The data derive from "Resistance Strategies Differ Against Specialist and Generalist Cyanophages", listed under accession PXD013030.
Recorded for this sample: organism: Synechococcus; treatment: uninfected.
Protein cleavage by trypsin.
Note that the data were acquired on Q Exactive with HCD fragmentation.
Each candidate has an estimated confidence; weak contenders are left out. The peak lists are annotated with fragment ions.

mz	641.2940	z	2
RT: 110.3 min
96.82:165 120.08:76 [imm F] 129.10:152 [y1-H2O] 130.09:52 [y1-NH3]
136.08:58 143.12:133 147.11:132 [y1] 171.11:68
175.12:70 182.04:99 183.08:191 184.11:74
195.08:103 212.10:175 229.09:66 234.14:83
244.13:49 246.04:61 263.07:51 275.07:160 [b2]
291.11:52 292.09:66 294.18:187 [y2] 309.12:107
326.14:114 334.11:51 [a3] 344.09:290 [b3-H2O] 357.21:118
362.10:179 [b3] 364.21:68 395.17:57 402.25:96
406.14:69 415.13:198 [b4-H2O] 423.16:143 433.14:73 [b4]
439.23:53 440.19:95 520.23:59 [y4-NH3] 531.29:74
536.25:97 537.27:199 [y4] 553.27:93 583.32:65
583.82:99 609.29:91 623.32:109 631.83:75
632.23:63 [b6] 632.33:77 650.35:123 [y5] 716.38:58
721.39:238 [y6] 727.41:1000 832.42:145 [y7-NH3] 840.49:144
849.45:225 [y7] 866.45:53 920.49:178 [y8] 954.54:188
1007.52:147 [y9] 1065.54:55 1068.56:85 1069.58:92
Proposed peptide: [Formyl]-DMSAQALNEFK
Posterior probability: 90%
PTMs: formylation on the N-terminus | Monoisotopic mass: 1280.5707 Da | Error: +2.1 ppm | Share of listed intensity explained: 37% | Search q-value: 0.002